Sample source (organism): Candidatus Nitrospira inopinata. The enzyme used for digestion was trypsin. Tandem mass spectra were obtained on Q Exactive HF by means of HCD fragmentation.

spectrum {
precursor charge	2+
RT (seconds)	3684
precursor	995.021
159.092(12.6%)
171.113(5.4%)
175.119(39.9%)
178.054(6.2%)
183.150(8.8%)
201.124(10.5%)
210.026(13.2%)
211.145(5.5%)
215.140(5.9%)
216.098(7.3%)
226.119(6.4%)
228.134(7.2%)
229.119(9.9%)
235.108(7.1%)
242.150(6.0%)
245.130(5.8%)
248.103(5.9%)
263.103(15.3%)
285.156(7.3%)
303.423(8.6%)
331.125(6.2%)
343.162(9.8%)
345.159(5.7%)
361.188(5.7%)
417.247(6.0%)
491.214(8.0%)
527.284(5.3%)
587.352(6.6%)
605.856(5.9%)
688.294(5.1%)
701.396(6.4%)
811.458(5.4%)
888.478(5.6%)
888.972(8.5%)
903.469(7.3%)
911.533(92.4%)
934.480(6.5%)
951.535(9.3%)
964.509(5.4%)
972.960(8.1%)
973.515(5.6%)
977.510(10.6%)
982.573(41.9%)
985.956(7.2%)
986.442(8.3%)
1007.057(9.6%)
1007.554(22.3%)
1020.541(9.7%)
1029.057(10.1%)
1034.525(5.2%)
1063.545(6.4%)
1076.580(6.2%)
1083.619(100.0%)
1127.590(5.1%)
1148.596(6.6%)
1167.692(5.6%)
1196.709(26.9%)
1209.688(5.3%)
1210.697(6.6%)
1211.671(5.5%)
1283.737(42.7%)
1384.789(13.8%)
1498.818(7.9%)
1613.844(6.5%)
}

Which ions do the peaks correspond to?
175.119  y1+
417.247  y3+
587.352  y5+
701.396  y6+
911.533  y8+
982.573  y9+
1083.619  y10+
1196.709  y11+
1283.737  y12+
1384.789  y13+
1498.818  y14+
1613.844  y15+
263.103  b2+
491.214  b4+
688.294  b6-H2O+
235.108  a2+
171.113  internal GL
183.150  internal PI-CO
201.124  internal SI
211.145  internal PI
215.140  internal IT
216.098  internal NT
228.134  internal IN
229.119  internal DL
285.156  internal ING
331.125  internal DNT
343.162  internal LDN

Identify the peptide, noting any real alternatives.
1) FDLDNTSITAPINGLIER (prob. 0.99)

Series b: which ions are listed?
b2 and b4.

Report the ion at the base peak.
The peak at m/z 1083.619 belongs to y10+, i.e. the last 10 residues (TAPINGLIER), charge 1+.

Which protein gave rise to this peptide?
Toluene efflux pump periplasmic linker protein TtgA (ttgA, A0A0S4KRY5), residues 167 to 184.

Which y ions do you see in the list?
y1, y3, y5, y6, y8, y9, y10, y11, y12, y13, y14 and y15.